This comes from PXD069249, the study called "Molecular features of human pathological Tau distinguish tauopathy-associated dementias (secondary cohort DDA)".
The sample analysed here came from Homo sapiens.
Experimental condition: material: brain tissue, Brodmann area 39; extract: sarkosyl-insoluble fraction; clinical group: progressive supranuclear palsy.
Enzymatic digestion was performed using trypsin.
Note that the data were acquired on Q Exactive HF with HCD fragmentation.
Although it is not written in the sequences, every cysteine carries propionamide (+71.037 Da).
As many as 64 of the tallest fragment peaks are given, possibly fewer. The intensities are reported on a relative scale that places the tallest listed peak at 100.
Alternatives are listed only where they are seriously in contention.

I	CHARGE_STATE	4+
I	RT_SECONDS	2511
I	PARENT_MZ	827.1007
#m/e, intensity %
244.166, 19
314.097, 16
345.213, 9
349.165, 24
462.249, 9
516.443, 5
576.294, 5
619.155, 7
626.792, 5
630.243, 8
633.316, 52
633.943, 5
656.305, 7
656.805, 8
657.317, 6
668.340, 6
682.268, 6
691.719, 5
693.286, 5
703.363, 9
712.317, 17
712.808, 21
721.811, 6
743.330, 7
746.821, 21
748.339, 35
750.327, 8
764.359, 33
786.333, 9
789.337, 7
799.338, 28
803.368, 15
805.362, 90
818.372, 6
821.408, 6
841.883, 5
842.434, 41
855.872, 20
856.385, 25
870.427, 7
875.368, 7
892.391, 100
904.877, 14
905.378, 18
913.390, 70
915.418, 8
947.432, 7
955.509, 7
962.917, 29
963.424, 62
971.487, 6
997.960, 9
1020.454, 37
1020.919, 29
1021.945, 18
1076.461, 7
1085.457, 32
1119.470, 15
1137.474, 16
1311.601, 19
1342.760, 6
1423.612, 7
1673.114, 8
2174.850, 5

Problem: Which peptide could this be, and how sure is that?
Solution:
1. CNHGFILSHNNDCIDVDECASGN[Deamidated]GNLCR | 99%

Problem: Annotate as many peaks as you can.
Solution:
ion	m/z
y(2)	349.165
y(3)	462.249
y(4)	576.294
b(5)	630.243
y(5)	633.316
y(12)-H2O²⁺	682.268
b(12)²⁺	712.317
b(6)	743.330
y(6)	748.339
b(13)²⁺	799.338
y(7)	805.362
b(14)²⁺	855.872
y(8)-NH3	875.368
y(8)	892.391
b(15)-NH3²⁺	904.877
b(15)-NH3²⁺ 13C	905.378
b(15)²⁺	913.390
b(16)²⁺	962.917
y(9)	963.424
b(18)-NH3²⁺	1076.461
y(10)-H2O	1119.470
y(10)	1137.474
b(12)	1423.612

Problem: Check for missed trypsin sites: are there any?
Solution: None present.

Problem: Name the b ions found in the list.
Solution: b5, b6, b12, b13, b14, b15 and b16.